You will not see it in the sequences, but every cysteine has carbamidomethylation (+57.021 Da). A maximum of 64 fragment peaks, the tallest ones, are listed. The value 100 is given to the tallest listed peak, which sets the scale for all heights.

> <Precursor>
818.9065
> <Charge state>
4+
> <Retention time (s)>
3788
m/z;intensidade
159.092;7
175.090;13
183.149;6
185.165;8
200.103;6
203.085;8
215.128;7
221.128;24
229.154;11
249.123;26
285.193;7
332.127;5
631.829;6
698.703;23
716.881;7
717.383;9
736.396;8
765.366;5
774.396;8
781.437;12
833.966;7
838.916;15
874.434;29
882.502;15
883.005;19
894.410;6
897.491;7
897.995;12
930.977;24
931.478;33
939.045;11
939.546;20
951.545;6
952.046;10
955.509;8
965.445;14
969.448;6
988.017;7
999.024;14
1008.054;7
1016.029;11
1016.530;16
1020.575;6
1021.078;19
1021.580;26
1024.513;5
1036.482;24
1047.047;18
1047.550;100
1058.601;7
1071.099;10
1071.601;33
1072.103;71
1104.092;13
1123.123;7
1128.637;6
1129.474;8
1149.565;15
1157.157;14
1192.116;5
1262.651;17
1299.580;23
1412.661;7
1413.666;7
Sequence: AMEAISHAGTCLGILAEDGILLAAECRSTNK, probability 99%
Modified residues: only the fixed ones; Molecular formula: C136H230N40O47S3; Monoisotopic mass: 3271.5999 Da; Share of listed intensity explained: 34%; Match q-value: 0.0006; From protein: Proteasome subunit alpha type-4 (Prosalpha3, P18053); Position in protein: 24-54; Species: Drosophila melanogaster; Neutral mass: 3271.597 Da; Termini: one end was not made by the enzyme; Residues the ladder does not order: A1-M2, A4-T10, G19-I20, C26-K31
Peaks accounted for: 931.478 = y17(2+) iso1, 874.434 = y16(2+), 930.977 = y17(2+), 1036.482 = y9, 1299.580 = b13, 1262.651 = y11, 1016.530 = y19(2+) iso1, 838.916 = y15(2+), 1149.565 = y10, 965.445 = y8, 175.090 = a2, 1016.029 = y19(2+), 717.383 = y13(2+) iso1, 1129.474 = b11, 203.085 = b2, 774.396 = y14(2+), 1413.666 = b14 iso1, 1412.661 = b14, 716.881 = y13(2+), 631.829 = y11(2+), 969.448 = b10, 894.410 = y7, 765.366 = y6, 332.127 = b3

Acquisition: The sample is from Drosophila melanogaster. Sample conditions: material: ovary; genotype: transgenic Zucchini-TurboID; treatment: bait: Zucchini-TurboID; extract: streptavidin-enriched biotinylated peptides. Digest: trypsin. The instrument was Orbitrap Eclipse, and the fragmentation method was HCD.